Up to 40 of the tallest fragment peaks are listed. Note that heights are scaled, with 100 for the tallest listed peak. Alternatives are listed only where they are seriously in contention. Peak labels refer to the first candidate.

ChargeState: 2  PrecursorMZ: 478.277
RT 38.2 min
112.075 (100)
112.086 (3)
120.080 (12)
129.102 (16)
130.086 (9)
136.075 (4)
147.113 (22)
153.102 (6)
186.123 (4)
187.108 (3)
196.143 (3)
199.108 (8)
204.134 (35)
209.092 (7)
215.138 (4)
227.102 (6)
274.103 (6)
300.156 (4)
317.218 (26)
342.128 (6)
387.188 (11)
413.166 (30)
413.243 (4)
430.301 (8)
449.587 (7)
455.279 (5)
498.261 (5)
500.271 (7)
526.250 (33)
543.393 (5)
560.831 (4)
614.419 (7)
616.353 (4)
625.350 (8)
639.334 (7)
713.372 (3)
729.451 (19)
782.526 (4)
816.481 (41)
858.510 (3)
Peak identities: a1 112.075; y8 816.481; y2 204.134; b5 526.250; b4 413.166; y3 317.218; y1 147.113; y7 729.451; y1-H2O 129.102; internal-SDAL 387.188; y1-NH3 130.086; a2 199.108; y4 430.301; y6 614.419; b2-H2O 209.092; b6 639.334; b3 342.128; internal-SDA 274.103; b2 227.102; internal-DAL 300.156; y2-H2O 186.123; y2-NH3 187.108
Assignment: [Acetyl]-PSDALILGK
Est. probability: 99%
Not ruled out: none
Monoisotopic mass: 954.5386 Da
Share of listed intensity explained: 81%
Bond coverage: 8 of 8
Source protein: S-methyl-5'-thioadenosine phosphorylase (MTAP, Q13126)
Protein's organism: Homo sapiens

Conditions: The sample originates from Homo sapiens. The proteins were cleaved with trypsin. The fragmentation method was HCD.